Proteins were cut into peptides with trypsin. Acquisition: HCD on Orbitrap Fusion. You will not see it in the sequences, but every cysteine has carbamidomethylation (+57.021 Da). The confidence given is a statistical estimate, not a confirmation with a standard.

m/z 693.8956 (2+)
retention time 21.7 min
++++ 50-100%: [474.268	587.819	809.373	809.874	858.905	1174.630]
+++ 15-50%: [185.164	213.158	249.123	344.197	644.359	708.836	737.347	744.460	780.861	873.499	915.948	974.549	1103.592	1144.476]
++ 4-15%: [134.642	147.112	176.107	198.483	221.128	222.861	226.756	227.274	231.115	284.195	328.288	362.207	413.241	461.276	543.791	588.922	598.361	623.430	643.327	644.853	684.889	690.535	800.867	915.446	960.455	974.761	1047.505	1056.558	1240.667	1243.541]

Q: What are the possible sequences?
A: VIAETEGKVELAK
Match confidence: high

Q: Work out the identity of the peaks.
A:
147.112 → y1
185.164 → a2
213.158 → b2
284.195 → b3
413.241 → b4
543.791 → y10-NH3^2
587.819 → y11^2
643.327 → b6
644.359 → y12^2
684.889 → prec-H2O^2
744.460 → y7
873.499 → y8
974.549 → y9
1056.558 → b10
1103.592 → y10
1174.630 → y11
1240.667 → b12

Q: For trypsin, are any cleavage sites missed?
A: n = 1; after K8.

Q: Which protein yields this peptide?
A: Thioredoxin (trxA1, A0A0D8FWZ9), residues 45 to 57.

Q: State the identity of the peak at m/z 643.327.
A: That's b6 at m/z 643.327, in other words the first 6 residues (VIAETE), charge 1+.